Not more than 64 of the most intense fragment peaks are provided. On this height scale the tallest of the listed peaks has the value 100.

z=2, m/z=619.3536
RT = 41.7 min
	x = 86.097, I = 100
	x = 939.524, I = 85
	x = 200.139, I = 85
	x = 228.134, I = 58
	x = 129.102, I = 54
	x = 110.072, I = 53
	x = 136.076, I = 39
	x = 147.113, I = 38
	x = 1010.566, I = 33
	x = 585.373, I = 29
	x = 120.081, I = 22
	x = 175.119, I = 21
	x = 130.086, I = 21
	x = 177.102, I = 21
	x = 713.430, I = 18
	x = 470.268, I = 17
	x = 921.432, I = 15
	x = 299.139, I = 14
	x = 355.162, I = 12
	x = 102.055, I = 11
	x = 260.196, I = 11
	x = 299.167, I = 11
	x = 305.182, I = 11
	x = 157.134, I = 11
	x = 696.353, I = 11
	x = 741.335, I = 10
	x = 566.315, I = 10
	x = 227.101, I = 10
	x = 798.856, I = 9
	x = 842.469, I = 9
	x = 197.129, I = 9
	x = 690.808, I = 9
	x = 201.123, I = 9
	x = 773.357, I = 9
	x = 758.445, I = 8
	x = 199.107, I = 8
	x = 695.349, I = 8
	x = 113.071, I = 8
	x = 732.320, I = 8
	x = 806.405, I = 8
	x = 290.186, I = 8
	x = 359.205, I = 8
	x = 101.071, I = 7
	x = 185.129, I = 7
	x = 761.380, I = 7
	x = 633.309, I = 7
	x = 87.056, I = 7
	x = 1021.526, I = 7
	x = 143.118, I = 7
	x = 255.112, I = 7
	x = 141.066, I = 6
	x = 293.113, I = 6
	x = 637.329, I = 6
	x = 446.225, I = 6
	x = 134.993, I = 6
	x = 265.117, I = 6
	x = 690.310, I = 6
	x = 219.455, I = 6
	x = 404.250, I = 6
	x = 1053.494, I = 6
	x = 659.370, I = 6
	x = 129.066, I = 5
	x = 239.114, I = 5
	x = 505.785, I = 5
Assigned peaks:
175.119,y1+ +R
585.373,y5+
713.430,y6+ +Q
842.469,y7+ +E
939.524,y8+ +P
470.268,y8++
1010.566,y9+ +A
505.785,y9++
228.134,b2+ +(+57.02)-GL
299.167,b3+ +A
87.056,a1+
200.139,a2+
157.134,internal LA-CO
185.129,internal LA
197.129,internal PV
199.107,internal PE-CO
201.123,internal VT
227.101,internal PE
355.162,internal PEQ
86.097,Imm-L/I
101.071,Imm-Q
102.055,Imm-E
Proposed sequence: (+57.02)-GLAPEQPVTLR
Confidence in the match: 30%

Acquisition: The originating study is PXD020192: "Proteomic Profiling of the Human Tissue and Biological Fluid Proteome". Origin (species): Homo sapiens. Sample conditions: material: medulla oblongata; clinical group: normal. Digest: trypsin. How were the spectra acquired? On Q Exactive HF, using HCD.